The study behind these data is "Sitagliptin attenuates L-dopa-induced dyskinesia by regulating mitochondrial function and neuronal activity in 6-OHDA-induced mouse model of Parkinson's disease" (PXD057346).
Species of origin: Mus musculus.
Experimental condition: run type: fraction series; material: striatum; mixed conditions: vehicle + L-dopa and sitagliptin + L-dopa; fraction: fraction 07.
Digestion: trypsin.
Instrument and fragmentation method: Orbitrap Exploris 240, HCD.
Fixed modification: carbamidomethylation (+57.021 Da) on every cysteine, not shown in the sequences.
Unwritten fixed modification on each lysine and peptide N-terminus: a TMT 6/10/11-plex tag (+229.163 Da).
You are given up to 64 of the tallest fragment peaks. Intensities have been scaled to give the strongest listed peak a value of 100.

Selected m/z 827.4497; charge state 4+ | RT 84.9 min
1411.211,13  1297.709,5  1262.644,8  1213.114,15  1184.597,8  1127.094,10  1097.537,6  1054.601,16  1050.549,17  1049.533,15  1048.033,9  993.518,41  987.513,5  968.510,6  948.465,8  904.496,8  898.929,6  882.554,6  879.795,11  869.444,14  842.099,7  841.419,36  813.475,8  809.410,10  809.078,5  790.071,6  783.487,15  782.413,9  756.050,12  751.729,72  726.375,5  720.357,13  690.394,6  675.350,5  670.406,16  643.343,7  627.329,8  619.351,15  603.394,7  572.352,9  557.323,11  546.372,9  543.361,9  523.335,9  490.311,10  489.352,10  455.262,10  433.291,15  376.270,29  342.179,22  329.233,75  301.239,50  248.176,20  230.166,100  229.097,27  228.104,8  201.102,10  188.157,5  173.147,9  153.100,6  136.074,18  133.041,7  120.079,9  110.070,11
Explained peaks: 376.27 (y1) | 433.29 (y2) | 619.35 (y4) | 782.41 (y5) | 869.44 (y6) | 968.51 (y7) | 627.33 (y9^2) | 720.36 (y11^2) | 841.42 (y13^2) | 898.93 (y14^2) | 948.47 (y15^2) | 1127.09 (y16^2) | 751.73 (y16^3) | 1184.60 (y17^2) | 790.07 (y17^3) | 1213.11 (y18^2) | 809.08 (y18^3) | 1262.64 (y19^2) | 842.10 (y19^3) | 879.80 (y20^3) | 993.52 (y23^3) | 329.23 (b1) | 557.32 (b3) | 670.41 (b4) | 783.49 (b5) | 882.55 (b6) | 1054.60 (b8) | 813.48 (b11^2) | 301.24 (a1) | 201.10 (internal-PM-CO) | 229.10 (internal-PM) | 342.18 (internal-PMI) | 455.26 (internal-PMIL) | 572.35 (internal-N[Deamidated]KV) | 136.07 (imm(Y)) | 230.17 (whole tag) | 809.41 (y18^3 M+1)
Potential peptides:
- VPMILVGN[Deamidated]KVDLEGEREVSYGEGK | high, 99%
PTMs: deamidation on N8
Elemental formula: C138[13C]12H247N32[15N]3O45S
Theoretical neutral mass: 3305.8150 Da
Precursor mass error: -13.7 ppm
Explained intensity: 76%
Taxon: Mus musculus
Observed mass: 3305.770 Da
Residues whose order the peaks leave open: P2-M3, L12-E13, G14-E15, R16-E17, G21-E22